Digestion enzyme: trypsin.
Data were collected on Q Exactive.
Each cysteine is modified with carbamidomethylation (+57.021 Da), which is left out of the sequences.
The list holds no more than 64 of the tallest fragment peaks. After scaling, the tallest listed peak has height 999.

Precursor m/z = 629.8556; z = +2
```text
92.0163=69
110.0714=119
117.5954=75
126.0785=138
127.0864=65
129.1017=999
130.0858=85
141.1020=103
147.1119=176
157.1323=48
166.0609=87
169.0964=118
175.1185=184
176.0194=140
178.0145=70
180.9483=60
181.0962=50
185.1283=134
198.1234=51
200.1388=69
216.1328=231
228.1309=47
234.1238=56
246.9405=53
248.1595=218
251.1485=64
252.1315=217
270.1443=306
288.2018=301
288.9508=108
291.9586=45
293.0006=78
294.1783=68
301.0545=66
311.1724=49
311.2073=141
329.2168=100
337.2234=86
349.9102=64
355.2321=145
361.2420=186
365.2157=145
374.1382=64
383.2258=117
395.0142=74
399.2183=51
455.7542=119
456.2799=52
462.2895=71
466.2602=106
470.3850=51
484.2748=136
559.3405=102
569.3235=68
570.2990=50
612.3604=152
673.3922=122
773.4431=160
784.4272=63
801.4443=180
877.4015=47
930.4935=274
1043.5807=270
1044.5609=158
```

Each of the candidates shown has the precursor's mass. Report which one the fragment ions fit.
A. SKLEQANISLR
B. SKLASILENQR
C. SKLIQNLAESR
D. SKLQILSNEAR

Candidate A, SKLEQANISLR. b and y ion matches: 8 for A, 5 for B, 5 for C and 5 for D.

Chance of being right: 0.99
Annotated peaks:
y1: 175.1185
b2-H2O: 198.1234
b2: 216.1328
y2: 288.2018
b3-H2O: 311.2073
b3: 329.2168
y6: 673.3922
y7-NH3: 784.4272
y7: 801.4443
y8: 930.4935
y9: 1043.5807